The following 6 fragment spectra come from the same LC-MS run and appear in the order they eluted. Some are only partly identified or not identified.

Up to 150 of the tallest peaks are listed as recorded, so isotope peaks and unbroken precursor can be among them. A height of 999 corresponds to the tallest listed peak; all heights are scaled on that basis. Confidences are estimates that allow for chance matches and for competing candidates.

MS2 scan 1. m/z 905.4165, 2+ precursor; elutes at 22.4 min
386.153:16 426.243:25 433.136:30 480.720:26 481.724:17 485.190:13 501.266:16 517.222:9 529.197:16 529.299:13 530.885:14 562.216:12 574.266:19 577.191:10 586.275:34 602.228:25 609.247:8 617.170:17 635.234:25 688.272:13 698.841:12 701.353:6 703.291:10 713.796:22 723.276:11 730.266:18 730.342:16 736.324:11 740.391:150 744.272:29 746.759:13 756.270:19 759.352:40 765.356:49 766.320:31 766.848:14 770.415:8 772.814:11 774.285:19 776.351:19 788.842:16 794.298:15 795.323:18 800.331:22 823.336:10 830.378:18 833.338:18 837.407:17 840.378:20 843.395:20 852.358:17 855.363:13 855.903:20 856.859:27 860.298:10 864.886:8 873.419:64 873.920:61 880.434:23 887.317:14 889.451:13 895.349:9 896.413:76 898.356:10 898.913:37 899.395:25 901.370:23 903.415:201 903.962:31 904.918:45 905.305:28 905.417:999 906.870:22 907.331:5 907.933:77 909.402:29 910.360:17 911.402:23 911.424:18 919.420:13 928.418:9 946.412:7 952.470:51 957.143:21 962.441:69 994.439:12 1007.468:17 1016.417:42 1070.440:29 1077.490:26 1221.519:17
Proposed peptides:
* (+42.01)-M(+15.99)ENPAEKPDPNPSTPK	90%
Modifications: acetylation on the N-terminus and oxidation on M1
Elemental formula: C76H120N20O29S
Precursor mass error: -3.7 ppm
Matched peaks: b3 433.14; y5 529.30; b6 730.27; y7 740.39; y8-18 837.41; precursor-64^2 873.42; precursor-64^2+i 873.92; precursor-18^2 896.41; precursor^2 905.42; y9 952.47; b9 1070.44

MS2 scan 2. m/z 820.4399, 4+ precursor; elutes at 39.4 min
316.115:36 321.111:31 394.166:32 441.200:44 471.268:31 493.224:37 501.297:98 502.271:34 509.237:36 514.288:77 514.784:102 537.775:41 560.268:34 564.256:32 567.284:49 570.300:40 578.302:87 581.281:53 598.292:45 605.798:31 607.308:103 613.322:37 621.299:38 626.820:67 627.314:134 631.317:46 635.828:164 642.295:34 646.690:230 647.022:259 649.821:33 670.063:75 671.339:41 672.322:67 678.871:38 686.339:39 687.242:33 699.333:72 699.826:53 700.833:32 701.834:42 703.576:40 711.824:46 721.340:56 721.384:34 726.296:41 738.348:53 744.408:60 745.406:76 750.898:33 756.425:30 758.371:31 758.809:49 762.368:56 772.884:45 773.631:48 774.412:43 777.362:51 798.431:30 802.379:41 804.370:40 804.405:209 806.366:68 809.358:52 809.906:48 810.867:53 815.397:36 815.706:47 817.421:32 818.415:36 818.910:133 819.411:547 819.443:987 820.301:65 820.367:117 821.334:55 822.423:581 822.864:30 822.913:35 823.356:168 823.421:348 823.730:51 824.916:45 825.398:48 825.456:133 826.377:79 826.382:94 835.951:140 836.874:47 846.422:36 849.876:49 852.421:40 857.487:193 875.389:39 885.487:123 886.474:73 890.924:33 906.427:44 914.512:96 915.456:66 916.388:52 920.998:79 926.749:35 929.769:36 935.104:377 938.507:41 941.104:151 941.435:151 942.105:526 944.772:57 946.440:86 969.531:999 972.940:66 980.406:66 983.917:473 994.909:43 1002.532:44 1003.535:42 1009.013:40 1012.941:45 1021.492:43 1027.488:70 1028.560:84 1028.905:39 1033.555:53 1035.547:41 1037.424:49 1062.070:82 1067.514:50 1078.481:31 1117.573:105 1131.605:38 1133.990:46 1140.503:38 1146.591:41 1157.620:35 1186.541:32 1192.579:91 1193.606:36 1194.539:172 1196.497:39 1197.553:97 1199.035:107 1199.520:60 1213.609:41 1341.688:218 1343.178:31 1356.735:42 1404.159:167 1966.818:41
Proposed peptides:
* HPPLEGLLGNQGGAPAVSVQPIHATAQHPSVAK	99%
Modifications: none
Elemental formula: C145H232N44O43
Precursor mass error: -0.5 ppm
Matched peaks: y5 501.30; b10^2 514.78; b11-17^2 570.30; b12^2 607.31; b13-18^2 626.82; b13-17^2 627.31; b6 631.32; b13^2 635.83; y19^3 646.69; y19^3+i 647.02; b14^2 671.34; y13^2 678.87; b7 744.41; y16^2 835.95; b8 857.49; y17^2 885.49; b9 914.51; y18^2 921.00; y9 938.51; y19^2 969.53; b10 1028.56; y21^2 1033.56; y22^2 1062.07; y23-17^2 1117.57; y11 1146.59; b12 1213.61; b14 1341.69; y13 1356.74

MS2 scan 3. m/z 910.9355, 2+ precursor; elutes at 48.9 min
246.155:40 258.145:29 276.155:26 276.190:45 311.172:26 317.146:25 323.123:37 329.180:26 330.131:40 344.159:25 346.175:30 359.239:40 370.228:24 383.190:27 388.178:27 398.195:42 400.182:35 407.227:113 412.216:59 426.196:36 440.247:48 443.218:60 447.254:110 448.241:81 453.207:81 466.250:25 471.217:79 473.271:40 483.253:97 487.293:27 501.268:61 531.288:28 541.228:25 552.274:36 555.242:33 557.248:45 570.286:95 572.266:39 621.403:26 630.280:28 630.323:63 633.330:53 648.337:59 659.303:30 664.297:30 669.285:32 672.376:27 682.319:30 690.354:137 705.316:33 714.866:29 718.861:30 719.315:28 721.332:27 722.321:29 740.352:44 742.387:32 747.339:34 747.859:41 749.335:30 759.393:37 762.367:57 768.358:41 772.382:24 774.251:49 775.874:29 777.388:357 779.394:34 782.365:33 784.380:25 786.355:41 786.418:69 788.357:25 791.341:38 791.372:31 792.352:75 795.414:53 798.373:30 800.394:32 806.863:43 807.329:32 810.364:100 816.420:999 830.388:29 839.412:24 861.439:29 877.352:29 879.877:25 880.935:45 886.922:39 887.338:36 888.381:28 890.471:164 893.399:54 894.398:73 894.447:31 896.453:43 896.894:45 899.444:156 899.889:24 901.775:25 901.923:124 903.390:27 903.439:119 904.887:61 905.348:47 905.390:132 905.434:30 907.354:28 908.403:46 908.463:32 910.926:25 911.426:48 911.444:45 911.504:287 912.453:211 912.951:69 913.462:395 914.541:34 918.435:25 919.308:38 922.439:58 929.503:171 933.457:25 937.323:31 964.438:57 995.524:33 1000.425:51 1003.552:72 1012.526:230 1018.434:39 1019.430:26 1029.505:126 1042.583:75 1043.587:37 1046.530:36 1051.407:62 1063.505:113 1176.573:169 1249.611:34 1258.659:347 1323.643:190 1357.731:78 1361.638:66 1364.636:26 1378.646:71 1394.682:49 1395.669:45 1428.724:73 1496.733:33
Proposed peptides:
* QTNVESVVAMVDDNTAK	90%
Modifications: none
Elemental formula: C74H125N21O30S
Precursor mass error: -3.2 ppm
From protein: Kinetochore protein NUF2 homolog (NUF2, Q8RXJ0)
Species: Arabidopsis thaliana
Matched peaks: b3 344.16; b4-17 426.20; b4 443.22; b5-17 555.24; b5 572.27; b6 659.30; b7-18 740.35; y7 762.37; y8 893.40; precursor-18^2 901.92; y9 964.44; y10 1063.51; y12 1249.61; y13 1378.65

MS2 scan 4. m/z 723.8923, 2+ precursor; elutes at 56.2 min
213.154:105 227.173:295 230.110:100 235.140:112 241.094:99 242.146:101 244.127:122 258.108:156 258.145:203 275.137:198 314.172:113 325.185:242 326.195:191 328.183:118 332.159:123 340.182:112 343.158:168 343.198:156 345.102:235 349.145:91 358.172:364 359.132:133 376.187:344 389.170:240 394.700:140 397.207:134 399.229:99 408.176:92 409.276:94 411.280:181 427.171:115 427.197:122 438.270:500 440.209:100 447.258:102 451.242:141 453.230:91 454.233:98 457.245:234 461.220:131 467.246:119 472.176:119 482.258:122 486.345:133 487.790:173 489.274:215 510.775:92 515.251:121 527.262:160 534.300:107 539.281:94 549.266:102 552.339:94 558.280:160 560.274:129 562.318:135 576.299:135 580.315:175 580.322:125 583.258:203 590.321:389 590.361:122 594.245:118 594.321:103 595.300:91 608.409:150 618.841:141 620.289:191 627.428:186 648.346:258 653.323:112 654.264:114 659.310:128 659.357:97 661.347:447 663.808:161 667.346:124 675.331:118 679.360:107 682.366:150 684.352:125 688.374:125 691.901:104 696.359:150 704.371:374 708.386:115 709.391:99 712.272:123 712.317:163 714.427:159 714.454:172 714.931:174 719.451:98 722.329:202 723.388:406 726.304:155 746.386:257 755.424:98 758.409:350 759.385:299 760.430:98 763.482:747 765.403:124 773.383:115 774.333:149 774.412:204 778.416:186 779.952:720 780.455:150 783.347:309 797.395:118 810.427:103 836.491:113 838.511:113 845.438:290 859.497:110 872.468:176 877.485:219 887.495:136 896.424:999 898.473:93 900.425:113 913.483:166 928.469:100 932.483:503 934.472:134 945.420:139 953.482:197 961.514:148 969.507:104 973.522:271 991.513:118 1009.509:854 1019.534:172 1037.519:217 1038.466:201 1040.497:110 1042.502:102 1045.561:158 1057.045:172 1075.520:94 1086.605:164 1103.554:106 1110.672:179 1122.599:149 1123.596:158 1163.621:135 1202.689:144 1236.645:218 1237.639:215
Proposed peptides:
* IPNLILAEYMNR	99%
Modifications: none
Elemental formula: C65H107N17O18S
Precursor mass error: -0.0 ppm
Matched peaks: b3 325.19; b4 438.27; y7-17^2 440.21; y4 583.26; y11^2 667.35; y5 712.32; y6 783.35; y7 896.42; y8-18 991.51; y8 1009.51; y9 1122.60; y9+i 1123.60; y10 1236.65; y10+i 1237.64

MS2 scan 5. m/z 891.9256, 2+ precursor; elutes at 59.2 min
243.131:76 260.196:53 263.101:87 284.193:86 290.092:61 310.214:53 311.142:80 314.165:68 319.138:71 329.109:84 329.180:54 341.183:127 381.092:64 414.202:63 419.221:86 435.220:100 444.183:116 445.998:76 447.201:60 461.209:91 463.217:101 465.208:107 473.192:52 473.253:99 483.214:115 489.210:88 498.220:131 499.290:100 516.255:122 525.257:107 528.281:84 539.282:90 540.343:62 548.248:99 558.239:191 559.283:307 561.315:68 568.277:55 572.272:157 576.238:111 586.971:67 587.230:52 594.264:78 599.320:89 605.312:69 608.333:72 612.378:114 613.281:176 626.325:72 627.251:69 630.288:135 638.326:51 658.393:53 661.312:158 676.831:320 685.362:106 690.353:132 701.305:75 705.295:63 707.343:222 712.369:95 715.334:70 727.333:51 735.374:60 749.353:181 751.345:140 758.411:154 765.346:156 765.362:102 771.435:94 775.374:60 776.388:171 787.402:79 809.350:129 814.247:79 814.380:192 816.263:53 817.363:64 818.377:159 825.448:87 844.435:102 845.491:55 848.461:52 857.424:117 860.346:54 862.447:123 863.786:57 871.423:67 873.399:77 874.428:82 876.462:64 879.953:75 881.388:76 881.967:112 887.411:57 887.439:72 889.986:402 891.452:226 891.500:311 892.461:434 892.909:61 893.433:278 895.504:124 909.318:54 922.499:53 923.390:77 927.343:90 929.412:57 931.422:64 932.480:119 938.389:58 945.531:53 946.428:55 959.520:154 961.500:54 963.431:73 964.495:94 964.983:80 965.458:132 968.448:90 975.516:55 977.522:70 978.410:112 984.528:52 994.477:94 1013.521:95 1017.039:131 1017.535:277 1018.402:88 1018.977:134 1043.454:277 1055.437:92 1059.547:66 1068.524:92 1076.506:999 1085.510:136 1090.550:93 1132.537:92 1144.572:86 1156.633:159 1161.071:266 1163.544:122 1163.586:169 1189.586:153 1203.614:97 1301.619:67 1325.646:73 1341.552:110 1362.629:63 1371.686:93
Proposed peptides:
* EVFSMLPGISAEM(+15.99)MPK	50%
* EVFSMLPGISAEMM(+15.99)PK	35%
Same sequence; the site is what is uncertain.
Matched peaks, assuming the first: a4 435.22; b4 463.22; b5-18 576.24; b5 594.26; y6-17 705.30; b6 707.34; y7 809.35; y10 1076.51; y11 1189.59

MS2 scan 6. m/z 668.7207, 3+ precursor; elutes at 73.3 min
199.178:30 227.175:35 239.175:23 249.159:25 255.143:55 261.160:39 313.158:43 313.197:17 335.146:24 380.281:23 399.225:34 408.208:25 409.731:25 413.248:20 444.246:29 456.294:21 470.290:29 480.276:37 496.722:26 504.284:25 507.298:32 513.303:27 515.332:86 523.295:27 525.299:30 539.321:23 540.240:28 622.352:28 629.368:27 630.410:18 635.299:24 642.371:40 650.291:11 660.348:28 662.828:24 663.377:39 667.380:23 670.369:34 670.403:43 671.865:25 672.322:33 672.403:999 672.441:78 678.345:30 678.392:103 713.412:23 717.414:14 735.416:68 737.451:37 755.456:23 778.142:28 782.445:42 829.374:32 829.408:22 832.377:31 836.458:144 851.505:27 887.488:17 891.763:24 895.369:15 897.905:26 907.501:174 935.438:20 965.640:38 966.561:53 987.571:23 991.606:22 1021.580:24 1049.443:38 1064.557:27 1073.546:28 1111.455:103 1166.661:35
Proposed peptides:
* LATSAVVLAASLATGYGLGLR	90%
Modifications: none
Elemental formula: C90H154N24O27
Precursor mass error: -0.6 ppm
Matched peaks: y8-18^2 409.73; b5 444.25; y5 515.33; b6-18 525.30; b7 642.37; y6 678.39; y7 735.42; b8-18 737.45; b8 755.46; y8 836.46; y9 907.50; b11-18 966.56

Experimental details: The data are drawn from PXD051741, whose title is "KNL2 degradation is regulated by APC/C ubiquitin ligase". Organism(s): Arabidopsis thaliana. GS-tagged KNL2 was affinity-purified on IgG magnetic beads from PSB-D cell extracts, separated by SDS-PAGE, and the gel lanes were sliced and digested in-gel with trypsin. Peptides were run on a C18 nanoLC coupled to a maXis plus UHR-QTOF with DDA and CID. Sample details: extract: IgG bead affinity purification, in-gel tryptic digest. The sample was digested using trypsin. These spectra were measured on maXis.